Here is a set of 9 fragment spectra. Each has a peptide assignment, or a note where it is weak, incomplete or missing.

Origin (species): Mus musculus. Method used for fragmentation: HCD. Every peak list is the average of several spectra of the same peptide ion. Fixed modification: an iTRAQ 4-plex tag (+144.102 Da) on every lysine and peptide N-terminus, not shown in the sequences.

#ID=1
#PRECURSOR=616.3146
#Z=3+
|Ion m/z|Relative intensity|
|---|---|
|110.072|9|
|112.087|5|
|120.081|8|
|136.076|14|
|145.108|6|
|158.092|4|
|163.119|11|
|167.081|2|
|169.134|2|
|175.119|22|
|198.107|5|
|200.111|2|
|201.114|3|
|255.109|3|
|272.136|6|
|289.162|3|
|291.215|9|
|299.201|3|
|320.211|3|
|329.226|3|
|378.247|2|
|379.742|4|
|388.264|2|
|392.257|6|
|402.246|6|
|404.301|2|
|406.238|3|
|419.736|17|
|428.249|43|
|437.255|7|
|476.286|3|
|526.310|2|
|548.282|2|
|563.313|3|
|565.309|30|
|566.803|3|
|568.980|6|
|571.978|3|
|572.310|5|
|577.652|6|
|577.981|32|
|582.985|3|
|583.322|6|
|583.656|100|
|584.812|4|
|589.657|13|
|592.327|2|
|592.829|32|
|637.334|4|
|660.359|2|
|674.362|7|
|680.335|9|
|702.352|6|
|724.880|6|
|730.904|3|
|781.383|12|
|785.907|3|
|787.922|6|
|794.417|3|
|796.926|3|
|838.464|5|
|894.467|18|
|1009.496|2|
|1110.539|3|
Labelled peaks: 112.087 (immonium R-NH3) | 136.076 (immonium Y) | 145.108 (tag ion) | 158.092 (y1-NH3+) | 175.119 (y1+) | 272.136 (y2-NH3+) | 289.162 (y2+) | 320.211 (b4-H3PO4++) | 402.246 (y3+) | 428.249 (b6-H3PO4++) | 548.282 (y4-NH3+) | 565.309 (y4+) | 583.656 (precursor-H3PO4+++) | 592.829 (b9-H3PO4++) | 674.362 (b10-H3PO4++) | 680.335 (y5+) | 724.880 (y12-H3PO4++) | 730.904 (b11-H3PO4++) | 781.383 (y6+) | 787.922 (b12-H3PO4++) | 894.467 (y7+) | 1009.496 (y8+) | 1110.539 (y9+)
Peptide candidates:
1) RLS(+79.97)RTDLTDYLNR | 95%

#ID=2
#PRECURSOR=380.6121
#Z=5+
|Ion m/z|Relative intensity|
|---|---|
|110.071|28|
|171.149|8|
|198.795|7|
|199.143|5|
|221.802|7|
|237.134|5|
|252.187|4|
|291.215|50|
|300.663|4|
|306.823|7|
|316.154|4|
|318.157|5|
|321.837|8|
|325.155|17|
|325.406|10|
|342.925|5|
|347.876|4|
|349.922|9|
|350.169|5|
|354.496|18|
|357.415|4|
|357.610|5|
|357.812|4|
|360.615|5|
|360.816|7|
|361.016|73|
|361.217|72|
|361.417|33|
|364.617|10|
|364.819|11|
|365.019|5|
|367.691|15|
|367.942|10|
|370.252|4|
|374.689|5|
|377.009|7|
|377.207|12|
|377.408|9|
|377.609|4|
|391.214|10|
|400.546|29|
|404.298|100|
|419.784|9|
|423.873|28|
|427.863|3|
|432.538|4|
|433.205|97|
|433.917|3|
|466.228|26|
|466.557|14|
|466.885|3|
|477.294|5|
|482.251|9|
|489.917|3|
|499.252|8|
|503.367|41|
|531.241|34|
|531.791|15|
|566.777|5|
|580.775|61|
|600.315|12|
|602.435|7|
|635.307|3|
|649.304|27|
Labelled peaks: 110.071 (immonium H) | 171.149 (int. VV-CO) | 198.795 (b3+++) | 199.143 (int. VV) | 237.134 (int. VH) | 252.187 (y3++) | 291.215 (y1+) | 316.154 (b6+++) | 354.496 (b7+++) | 361.016 (precursor-H3PO4^5) | 361.217 (y8+++) | 370.252 (y5++) | 377.009 (precursor-H2O^5) | 377.207 (precursor-NH3^5) | 377.408 (precursor-NH3^5 13C) | 377.609 (precursor-NH3^5 13C2) | 404.298 (y2+) | 419.784 (y6++) | 433.205 (b9+++) | 466.228 (b10+++) | 466.557 (b10+++ 13C) | 466.885 (b10+++ 13C2) | 477.294 (y7++) | 482.251 (b7-H3PO4++) | 499.252 (b11+++) | 503.367 (y3+) | 531.241 (b7++) | 531.791 (b8-H3PO4++) | 580.775 (b8++) | 600.315 (b9-H3PO4++) | 602.435 (y4+) | 649.304 (b9++)
Peptide candidates:
1) RRHS(+79.97)GQDVHVVLK | 99%

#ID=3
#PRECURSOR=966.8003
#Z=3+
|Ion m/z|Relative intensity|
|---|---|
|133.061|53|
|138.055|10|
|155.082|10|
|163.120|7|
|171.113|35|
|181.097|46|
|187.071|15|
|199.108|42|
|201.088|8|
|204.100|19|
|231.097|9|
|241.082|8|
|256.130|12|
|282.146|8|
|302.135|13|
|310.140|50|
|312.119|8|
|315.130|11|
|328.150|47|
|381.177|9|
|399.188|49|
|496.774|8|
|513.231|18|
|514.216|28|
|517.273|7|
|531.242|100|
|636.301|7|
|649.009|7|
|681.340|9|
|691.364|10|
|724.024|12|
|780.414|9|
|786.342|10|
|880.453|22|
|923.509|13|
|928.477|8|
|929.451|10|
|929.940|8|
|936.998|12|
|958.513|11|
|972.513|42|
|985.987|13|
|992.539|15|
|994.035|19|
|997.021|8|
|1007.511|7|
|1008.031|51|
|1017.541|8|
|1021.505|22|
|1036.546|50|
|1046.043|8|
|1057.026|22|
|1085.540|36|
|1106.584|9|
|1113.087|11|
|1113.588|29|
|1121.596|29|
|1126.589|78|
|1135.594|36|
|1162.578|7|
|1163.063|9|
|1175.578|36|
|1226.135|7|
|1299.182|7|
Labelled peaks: 133.061 (y1+) | 155.082 (int. GP) | 171.113 (int. VA) | 181.097 (int. PT-H2O) | 187.071 (y2-NH3+) | 199.108 (int. PT) | 201.088 (int. AE) | 204.100 (y2+) | 231.097 (int. TE) | 256.130 (int. GPT) | 302.135 (int. TEA) | 310.140 (int. PTE-H2O) | 315.130 (y3-H2O+) | 328.150 (int. PTE) | 399.188 (int. PTEA) | 496.774 (b8-H3PO4++) | 513.231 (y5-H2O+) | 514.216 (y5-NH3+) | 517.273 (b4+) | 531.242 (y5+) | 780.414 (b13-H3PO4++) | 880.453 (b15-H3PO4++) | 923.509 (b7+) | 929.451 (b15++) | 929.940 (b15++ 13C) | 936.998 (b16-H3PO4++) | 972.513 (b17-H3PO4++) | 985.987 (b16++) | 992.539 (b8-H3PO4+) | 1008.031 (b18-H3PO4++) | 1021.505 (b17++) | 1036.546 (b19-H3PO4++) | 1057.026 (b18++) | 1085.540 (b19++) | 1106.584 (b9-H3PO4+) | 1135.594 (b21-H3PO4++) | 1175.578 (b21-H2O++) | 1299.182 (b24-H3PO4++)
Peptide candidates:
1) DSVALRHS(+79.97)NPRAEAELAAGPTPTEAN | 75%
2) DS(+79.97)VALRHSNPRAEAELAAGPTPTEAN | 25%
The site of the modification is ambiguous.

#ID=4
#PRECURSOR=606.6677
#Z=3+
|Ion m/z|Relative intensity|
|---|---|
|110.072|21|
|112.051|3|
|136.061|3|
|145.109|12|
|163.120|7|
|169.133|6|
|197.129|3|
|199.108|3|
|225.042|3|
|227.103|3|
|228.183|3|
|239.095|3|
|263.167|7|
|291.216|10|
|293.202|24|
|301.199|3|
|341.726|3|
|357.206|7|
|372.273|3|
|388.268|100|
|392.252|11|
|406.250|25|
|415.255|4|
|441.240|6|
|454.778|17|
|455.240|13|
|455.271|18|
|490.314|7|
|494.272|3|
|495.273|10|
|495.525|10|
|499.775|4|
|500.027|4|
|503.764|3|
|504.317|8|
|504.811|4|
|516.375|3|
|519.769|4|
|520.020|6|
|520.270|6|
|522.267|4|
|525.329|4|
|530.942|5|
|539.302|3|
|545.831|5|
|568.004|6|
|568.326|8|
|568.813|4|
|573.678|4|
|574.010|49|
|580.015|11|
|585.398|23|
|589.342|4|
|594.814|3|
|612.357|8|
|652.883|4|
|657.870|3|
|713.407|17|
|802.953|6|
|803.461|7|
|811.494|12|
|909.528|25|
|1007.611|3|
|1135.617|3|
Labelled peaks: 110.072 (immonium H) | 145.109 (tag ion) | 169.133 (int. PV-CO) | 197.129 (int. PV) | 199.108 (int. PE-CO) | 227.103 (int. PE) | 263.167 (y3++) | 291.216 (y1+) | 293.202 (b3-H3PO4++) | 341.726 (b4-H3PO4++) | 357.206 (y5++) | 388.268 (y2+) | 406.250 (b5-H3PO4++) | 454.778 (b6-H3PO4++) | 455.240 (b5++) | 455.271 (y7++) | 503.764 (b6++) | 504.317 (b7-H3PO4++) | 504.811 (b7-H3PO4++ 13C) | 516.375 (b2+) | 522.267 (int. PVTSH) | 525.329 (y3+) | 568.326 (y9++) | 574.010 (precursor-H3PO4+++) | 585.398 (b3-H3PO4+) | 594.814 (b8-H2O++) | 612.357 (y4+) | 713.407 (y5+) | 811.494 (b5-H3PO4+) | 909.528 (y7+) | 1007.611 (b7-H3PO4+) | 1135.617 (y9+)
Peptide candidates:
1) VKS(+79.97)PEPVTSHPK | 99%

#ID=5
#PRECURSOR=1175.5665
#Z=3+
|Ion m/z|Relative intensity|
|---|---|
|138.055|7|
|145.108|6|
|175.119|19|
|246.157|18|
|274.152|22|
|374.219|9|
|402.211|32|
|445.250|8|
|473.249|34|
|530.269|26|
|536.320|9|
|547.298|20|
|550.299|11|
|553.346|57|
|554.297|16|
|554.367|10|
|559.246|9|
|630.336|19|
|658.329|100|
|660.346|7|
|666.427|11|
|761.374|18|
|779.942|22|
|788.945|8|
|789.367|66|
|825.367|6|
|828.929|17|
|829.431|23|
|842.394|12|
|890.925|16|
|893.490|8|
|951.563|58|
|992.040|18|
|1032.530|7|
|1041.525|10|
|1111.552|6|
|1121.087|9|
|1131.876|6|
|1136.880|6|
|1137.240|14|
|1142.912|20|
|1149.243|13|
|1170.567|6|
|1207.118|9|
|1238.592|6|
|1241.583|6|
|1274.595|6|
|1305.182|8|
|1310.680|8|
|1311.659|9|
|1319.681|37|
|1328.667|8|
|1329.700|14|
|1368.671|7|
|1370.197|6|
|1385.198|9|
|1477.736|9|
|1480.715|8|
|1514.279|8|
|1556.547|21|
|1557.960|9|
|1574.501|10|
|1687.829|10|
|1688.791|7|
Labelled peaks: 145.108 (tag ion) | 175.119 (y1+) | 246.157 (y2+) | 274.152 (b1+) | 374.219 (a2+) | 402.211 (b2+) | 445.250 (a3+) | 473.249 (b3+) | 530.269 (b4+) | 536.320 (y5-NH3+) | 553.346 (y5+) | 630.336 (a5+) | 658.329 (b5+) | 666.427 (y6+) | 761.374 (a6+) | 779.942 (y15-H3PO4++) | 789.367 (b6+) | 828.929 (y15++) | 829.431 (y15++ 13C) | 951.563 (y9+) | 992.040 (y19-H3PO4++) | 1142.912 (precursor-H3PO4+++) | 1238.592 (b23-H3PO4++) | 1319.681 (y26-H3PO4++) | 1368.671 (y26++) | 1385.198 (y27-H3PO4++) | 1477.736 (y29-H3PO4++)
Peptide candidates:
1) EQAGQMPETAAGEPTPEPPRTSS(+79.97)PTSLPPLAR | 75%
2) EQAGQMPETAAGEPTPEPPRTS(+79.97)SPTSLPPLAR | 10%
The site of the modification is ambiguous.

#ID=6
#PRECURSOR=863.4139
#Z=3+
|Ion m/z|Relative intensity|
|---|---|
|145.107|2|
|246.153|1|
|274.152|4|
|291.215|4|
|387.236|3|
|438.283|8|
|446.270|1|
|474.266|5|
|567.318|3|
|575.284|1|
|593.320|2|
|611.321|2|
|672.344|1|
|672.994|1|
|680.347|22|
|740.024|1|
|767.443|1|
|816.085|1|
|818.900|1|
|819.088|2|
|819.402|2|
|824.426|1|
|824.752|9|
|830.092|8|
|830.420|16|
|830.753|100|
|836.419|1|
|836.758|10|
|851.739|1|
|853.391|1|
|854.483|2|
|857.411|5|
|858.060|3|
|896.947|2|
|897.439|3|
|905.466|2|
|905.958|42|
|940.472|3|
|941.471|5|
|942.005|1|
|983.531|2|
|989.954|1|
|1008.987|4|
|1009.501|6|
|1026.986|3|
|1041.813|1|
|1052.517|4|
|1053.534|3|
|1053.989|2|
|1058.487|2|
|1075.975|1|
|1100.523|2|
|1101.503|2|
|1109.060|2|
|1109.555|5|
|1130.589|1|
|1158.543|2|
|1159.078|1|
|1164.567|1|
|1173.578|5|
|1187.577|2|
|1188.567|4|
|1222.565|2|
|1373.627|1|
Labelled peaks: 145.107 (tag ion) | 246.153 (a1+) | 274.152 (b1+) | 291.215 (y1+) | 387.236 (b2+) | 438.283 (y2+) | 446.270 (a3+) | 474.266 (b3+) | 567.318 (y3+) | 593.320 (b4-H2O+) | 611.321 (b4+) | 680.347 (b5-H3PO4+) | 767.443 (y5+) | 818.900 (b13-H3PO4++) | 819.402 (b13-H3PO4++ 13C) | 830.753 (precursor-H3PO4+++) | 854.483 (y6+) | 896.947 (y14-H2O++) | 897.439 (y14-NH3++) | 905.958 (y14++) | 940.472 (y15-H3PO4++) | 983.531 (y7+) | 1008.987 (y16-H3PO4++) | 1009.501 (y16-H3PO4++ 13C) | 1026.986 (b17-H3PO4++) | 1052.517 (y17-H3PO4++) | 1075.975 (b17++) | 1100.523 (b18-H3PO4++) | 1101.503 (y17++) | 1109.060 (y18-H3PO4++) | 1109.555 (y18-H3PO4++ 13C) | 1130.589 (y8+)
Peptide candidates:
1) ELSHS(+79.97)PPRENSFESSLEFK | 98%

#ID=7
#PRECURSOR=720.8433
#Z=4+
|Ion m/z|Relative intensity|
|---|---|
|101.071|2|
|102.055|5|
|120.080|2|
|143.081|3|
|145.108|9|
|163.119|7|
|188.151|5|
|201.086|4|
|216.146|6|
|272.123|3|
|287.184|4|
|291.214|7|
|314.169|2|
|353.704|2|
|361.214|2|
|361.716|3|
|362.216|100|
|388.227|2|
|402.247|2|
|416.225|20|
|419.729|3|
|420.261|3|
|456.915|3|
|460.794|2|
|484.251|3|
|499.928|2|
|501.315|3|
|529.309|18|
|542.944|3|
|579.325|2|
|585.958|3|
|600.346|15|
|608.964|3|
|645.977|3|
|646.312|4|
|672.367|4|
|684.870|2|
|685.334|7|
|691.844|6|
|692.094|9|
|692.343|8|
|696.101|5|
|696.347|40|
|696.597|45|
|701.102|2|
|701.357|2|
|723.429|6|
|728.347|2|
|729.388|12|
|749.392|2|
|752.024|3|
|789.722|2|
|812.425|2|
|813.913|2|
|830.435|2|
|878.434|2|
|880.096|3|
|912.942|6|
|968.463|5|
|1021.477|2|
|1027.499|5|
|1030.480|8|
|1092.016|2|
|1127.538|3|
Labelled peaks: 101.071 (immonium Q) | 102.055 (immonium E) | 120.080 (immonium F) | 145.108 (tag ion) | 188.151 (a1+) | 201.086 (int. AE) | 216.146 (b1+) | 287.184 (b2+) | 291.214 (y1+) | 314.169 (int. AEL) | 353.704 (y4-NH3++) | 362.216 (y4++) | 388.227 (a3+) | 402.247 (y2-H2O+) | 416.225 (b3+) | 419.729 (y5++) | 420.261 (y2+) | 456.915 (y8+++) | 484.251 (y6++) | 499.928 (y9+++) | 501.315 (a4+) | 529.309 (b4+) | 542.944 (y10+++) | 585.958 (y11+++) | 600.346 (b5+) | 646.312 (int. KEED) | 684.870 (y8++) | 696.347 (precursor-H3PO4++++) | 696.597 (precursor-H3PO4++++ 13C) | 723.429 (y4+) | 729.388 (b6+) | 749.392 (y9++) | 812.425 (b7-H2O+) | 813.913 (y10++) | 830.435 (b7+) | 878.434 (y11++) | 912.942 (y12-H3PO4++) | 1030.480 (b16-H3PO4++) | 1092.016 (y15-H3PO4++) | 1127.538 (y16-H3PO4++)
Peptide candidates:
1) AAELAETQS(+79.97)EEEKEEDFREK | 98%

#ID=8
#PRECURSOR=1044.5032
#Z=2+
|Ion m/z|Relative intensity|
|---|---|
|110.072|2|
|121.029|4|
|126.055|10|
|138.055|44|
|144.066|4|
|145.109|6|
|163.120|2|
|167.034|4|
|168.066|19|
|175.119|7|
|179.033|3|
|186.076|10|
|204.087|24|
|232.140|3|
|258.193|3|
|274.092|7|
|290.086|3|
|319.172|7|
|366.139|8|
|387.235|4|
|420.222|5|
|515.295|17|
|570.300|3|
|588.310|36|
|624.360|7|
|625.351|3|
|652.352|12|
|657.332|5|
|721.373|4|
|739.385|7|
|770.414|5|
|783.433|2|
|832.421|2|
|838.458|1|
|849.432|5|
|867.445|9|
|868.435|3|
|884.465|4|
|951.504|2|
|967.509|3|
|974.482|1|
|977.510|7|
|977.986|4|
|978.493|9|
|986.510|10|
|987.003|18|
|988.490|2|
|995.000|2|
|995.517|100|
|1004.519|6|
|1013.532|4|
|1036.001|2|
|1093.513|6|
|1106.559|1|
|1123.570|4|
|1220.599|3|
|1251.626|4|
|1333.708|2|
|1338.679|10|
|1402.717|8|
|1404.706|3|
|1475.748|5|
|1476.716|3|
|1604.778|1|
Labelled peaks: 110.072 (immonium H) | 145.109 (tag ion) | 175.119 (y1+) | 232.140 (y2+) | 258.193 (b1+) | 319.172 (y3+) | 387.235 (b2+) | 420.222 (y4+) | 515.295 (b3+) | 570.300 (y6-H2O+) | 588.310 (y6+) | 624.360 (a4+) | 652.352 (b4+) | 657.332 (y7-H3PO4+) | 721.373 (b5-H2O+) | 739.385 (b5+) | 770.414 (y8-H3PO4+) | 849.432 (b6-H2O+) | 867.445 (b6+) | 868.435 (b6+ 13C) | 1036.001 (precursor-NH3++) | 1093.513 (y10+) | 1333.708 (b10+) | 1338.679 (y13-H3PO4+) | 1402.717 (b11-H3PO4+) | 1475.748 (y14-H3PO4+)
Peptide candidates:
1) LEQHSQQPQLS(+79.97)PATSGR | 99%

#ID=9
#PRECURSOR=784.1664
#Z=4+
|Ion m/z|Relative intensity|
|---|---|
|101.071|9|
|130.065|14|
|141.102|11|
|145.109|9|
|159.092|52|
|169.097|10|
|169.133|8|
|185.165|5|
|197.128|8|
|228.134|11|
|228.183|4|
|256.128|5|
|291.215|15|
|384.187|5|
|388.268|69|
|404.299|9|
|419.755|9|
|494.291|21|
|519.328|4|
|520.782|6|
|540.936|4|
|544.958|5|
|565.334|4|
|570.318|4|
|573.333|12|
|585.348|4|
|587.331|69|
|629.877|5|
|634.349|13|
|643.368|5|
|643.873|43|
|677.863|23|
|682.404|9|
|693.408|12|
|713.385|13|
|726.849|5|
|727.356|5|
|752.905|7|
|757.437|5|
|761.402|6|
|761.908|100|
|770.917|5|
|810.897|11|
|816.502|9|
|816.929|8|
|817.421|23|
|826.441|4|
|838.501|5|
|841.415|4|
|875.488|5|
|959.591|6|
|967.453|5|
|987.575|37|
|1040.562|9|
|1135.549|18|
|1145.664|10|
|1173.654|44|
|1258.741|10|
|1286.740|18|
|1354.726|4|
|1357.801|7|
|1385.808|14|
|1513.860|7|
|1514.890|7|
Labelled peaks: 101.071 (immonium Q) | 141.102 (int. PA-CO) | 145.109 (tag ion) | 159.092 (immonium W) | 169.097 (int. PA) | 228.134 (int. VQ) | 256.128 (int. PAS) | 291.215 (y1+) | 384.187 (int. QPAS) | 388.268 (y2+) | 419.755 (y7-H3PO4++) | 494.291 (b7++) | 520.782 (y9-H3PO4++) | 540.936 (y15+++) | 570.318 (y10-H3PO4++) | 585.348 (y5-H3PO4+) | 587.331 (b8++) | 634.349 (y12-H3PO4++) | 643.873 (b9++) | 677.863 (y13-H3PO4++) | 682.404 (y6-H3PO4+) | 693.408 (b10++) | 713.385 (y14-H3PO4++) | 726.849 (y13++) | 727.356 (y13++ 13C) | 757.437 (b11++) | 761.908 (y15-H3PO4++) | 810.897 (y15++) | 838.501 (y7-H3PO4+) | 959.591 (a7+) | 987.575 (b7+) | 1040.562 (y9-H3PO4+) | 1145.664 (a8+) | 1173.654 (b8+) | 1258.741 (a9+) | 1286.740 (b9+) | 1354.726 (y13-H3PO4+) | 1357.801 (a10+) | 1385.808 (b10+) | 1513.860 (b11+)
Peptide candidates:
1) LIRPEYAWIVQPASGAVSDRPGAS(+79.97)PK | 99%